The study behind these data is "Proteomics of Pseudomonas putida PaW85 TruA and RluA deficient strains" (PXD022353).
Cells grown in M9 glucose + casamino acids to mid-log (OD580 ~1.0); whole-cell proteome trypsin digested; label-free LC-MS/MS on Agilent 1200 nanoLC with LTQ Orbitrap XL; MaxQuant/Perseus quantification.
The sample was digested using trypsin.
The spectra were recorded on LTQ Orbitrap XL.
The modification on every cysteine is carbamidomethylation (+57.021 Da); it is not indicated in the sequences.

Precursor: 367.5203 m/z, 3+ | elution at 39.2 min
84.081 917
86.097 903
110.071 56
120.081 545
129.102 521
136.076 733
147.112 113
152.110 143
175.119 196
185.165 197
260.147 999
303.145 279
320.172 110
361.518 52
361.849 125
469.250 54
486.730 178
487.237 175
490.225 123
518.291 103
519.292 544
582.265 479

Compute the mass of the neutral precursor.
1099.539 Da = 3 × (m/z − 1.00728).

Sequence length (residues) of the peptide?
Residues: 8.

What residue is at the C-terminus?
K, that is, lysine.

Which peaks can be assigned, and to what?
{"Imm-K-NH3": 84.081, "Imm-F": 120.081, "y1-H2O": 129.102, "Imm-Y": 136.076, "y1": 147.112, "y2++": 152.110, "y4++": 260.147, "b2-NH3": 303.145, "b2": 320.172, "parent-H2O+++": 361.518, "parent-NH3+++": 361.849, "y7++": 469.250, "y4": 519.292, "b4": 582.265}

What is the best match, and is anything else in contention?
YRFDSERK (firm)

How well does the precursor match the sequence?
Taking 367.5210 as the calculated m/z, the error equals -1.8 ppm.

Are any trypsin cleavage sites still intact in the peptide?
2, after R2 and R7.

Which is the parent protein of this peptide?
LPS export ABC transporter permease LptG (PP_0983, Q88P70), residues 174 to 181.